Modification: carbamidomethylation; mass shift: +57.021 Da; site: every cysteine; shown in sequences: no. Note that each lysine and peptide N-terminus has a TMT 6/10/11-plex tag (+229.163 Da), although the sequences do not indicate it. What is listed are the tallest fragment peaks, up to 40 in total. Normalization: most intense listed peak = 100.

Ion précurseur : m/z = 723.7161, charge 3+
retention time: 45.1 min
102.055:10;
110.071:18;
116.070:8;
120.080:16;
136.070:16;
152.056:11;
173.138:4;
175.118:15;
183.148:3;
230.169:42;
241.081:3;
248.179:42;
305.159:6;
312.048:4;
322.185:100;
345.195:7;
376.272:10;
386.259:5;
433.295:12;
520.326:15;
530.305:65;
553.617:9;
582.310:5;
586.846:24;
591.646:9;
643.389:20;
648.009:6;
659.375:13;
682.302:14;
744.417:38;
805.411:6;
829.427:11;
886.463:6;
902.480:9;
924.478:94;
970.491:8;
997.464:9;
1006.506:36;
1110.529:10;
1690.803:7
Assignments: E immonium (102.055); F immonium (120.080); y1+ (175.118); whole tag (230.169); y2-NH3+ (305.159); y2+ (322.185); b1+ (345.195); b5++ (530.305); b6++ (586.846); b7++ (643.389); b9++ (744.417); b13++ (924.478); y10+ (1110.529)
Candidate: DLEKDIISDTSGDFR, 0.99
Modified residues: only the fixed ones
Formula: C88[13C]8H155N21[15N]2O33
Intensity explained: 60%
Cleavages seen: 7 of 14
Neutral mass: 2168.126 Da
Specificity: one end was not made by the enzyme
Order not fixed by the main ion series: L2-D5, S8-D9, T10-D13

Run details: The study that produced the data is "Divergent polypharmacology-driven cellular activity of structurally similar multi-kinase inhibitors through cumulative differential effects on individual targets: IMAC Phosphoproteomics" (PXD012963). This one is from Homo sapiens. The study compares two structurally related multi-kinase inhibitors, foretinib and cabozantinib, in lung cancer cells to explain their different anticancer activity. This dataset holds IMAC phosphoproteomics of H1155 cells treated with either drug or DMSO in duplicate, with all six samples combined in one TMT 6-plex pool and split into fractions. Experimental condition: strain: NCI-H1155; material: cells; health: lung cancer cell line; dose: 1 µM; time: 3 h; extract: IMAC phosphopeptide enrichment; tmt channels: DMSO vehicle, foretinib, cabozantinib (duplicates each). enzyme=trypsin. Run on Q Exactive.